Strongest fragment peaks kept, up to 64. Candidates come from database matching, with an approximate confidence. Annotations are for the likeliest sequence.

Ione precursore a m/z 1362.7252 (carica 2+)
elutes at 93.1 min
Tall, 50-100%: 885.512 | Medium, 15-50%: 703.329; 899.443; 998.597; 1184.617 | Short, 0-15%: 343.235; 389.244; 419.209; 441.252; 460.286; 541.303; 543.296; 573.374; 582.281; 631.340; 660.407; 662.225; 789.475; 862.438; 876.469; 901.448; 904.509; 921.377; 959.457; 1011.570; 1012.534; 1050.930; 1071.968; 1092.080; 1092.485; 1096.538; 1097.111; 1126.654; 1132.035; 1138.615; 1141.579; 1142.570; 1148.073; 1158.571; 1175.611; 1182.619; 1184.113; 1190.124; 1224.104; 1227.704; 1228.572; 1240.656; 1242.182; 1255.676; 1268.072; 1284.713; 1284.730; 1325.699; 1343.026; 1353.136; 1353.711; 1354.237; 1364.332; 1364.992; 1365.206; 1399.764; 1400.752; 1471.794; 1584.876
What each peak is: 885.512 (y8), 703.329 (b6), 899.443 (b8), 998.597 (y9), 1012.534 (b9), 1240.656 (y23 2+), 460.286 (y4), 1284.730 (y12), 660.407 (y6), 1011.570 (y19 2+), 1141.579 (b10), 1184.113 (y22 2+), 1126.654 (y10), 1399.764 (y13), 573.374 (y5), 1354.237 (prec-NH3 2+), 543.296 (b5), 1227.704 (y11), 1353.711 (prec-H2O 2+), 904.509 (y17-H2O 2+), 1175.611 (y22-NH3 2+), 1325.699 (b12)
Assignment: MILGQC[Carbamidomethyl]PVLELADGTQIPQSLSIAR[Methyl]
P(correct): 0.85
PTMs: carbamidomethylation on C6 and methylation on R25
Formula: C118H202N32O37S2
Precursor error: +0.3 ppm
Share of listed intensity explained: 55%
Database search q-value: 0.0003
Neutral mass: 2723.436 Da

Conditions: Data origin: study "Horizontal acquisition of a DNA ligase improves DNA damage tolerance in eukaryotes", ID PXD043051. The sample was prepared from Adineta vaga. Enzymatic digestion was performed using trypsin. MS/MS acquired on timsTOF Pro.